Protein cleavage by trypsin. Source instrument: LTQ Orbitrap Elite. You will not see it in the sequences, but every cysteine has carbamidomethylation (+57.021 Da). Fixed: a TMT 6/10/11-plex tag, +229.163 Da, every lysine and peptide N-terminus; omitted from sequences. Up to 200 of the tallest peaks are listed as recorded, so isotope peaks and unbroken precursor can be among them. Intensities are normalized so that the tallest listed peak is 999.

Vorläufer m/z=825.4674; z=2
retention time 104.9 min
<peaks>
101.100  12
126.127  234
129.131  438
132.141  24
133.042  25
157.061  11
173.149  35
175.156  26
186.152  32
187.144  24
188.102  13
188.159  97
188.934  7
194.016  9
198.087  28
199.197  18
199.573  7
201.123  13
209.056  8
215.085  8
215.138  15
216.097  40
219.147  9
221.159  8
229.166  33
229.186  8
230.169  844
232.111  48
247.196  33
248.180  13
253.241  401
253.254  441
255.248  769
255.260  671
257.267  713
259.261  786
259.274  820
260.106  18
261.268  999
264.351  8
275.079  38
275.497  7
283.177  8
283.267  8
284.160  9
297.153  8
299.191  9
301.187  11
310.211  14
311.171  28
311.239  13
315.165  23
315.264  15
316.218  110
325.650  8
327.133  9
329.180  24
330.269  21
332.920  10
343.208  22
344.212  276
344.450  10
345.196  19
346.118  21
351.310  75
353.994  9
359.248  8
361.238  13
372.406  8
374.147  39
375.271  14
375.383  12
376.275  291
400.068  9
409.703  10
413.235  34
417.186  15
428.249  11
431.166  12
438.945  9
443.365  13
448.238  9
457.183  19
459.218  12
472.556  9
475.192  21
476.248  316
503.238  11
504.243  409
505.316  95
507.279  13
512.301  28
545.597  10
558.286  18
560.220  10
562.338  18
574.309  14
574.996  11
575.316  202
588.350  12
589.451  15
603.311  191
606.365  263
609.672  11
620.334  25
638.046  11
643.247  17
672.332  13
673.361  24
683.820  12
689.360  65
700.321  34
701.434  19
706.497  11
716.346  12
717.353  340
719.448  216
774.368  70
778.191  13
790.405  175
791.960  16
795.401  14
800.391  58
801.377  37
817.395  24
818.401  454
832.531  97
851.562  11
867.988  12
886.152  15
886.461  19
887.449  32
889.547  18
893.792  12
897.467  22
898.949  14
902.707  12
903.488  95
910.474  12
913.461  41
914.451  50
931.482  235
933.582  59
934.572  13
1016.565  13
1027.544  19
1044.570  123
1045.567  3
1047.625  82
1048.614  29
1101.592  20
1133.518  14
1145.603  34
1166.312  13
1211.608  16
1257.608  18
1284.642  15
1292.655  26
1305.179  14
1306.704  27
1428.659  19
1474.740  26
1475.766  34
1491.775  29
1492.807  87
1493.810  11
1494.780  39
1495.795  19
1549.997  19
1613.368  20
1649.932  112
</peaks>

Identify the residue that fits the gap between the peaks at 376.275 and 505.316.
gap=129.041; residue=glutamate (E); residue mass=129.043

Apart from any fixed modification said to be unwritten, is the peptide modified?
No, none to report.

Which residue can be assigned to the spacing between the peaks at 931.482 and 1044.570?
A gap of 113.088 fits leucine or isoleucine (L/I), residue mass 113.084.

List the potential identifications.
NCVNTIITEK (0.99)

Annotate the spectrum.
126.127 reporter; 129.131 reporter; 133.042 immonium C(cam); 230.169 cleaved tag; 297.153 internal VNT-H2O; 311.171 internal NTI-H2O; 315.165 internal VNT; 316.218 a1; 329.180 internal NTI; 344.212 b1; 359.248 y1-NH3; 374.147 internal CVN; 376.275 y1; 428.249 internal VNTI; 475.192 internal CVNT; 476.248 a2; 504.243 b2; 505.316 y2; 575.316 a3; 588.350 y3-H2O; 603.311 b3; 606.365 y3; 689.360 a4; 700.321 b4-NH3; 701.434 y4-H2O; 717.353 b4; 719.448 y4; 790.405 a5; 800.391 b5-H2O; 801.377 b5-NH3; 818.401 b5; 832.531 y5; 903.488 a6; 914.451 b6-NH3; 931.482 b6; 933.582 y6; 1027.544 b7-NH3; 1044.570 b7; 1045.567 b7 iso1; 1047.625 y7; 1649.932 precursor

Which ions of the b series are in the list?
b1, b2, b3, b4, b5, b6 and b7.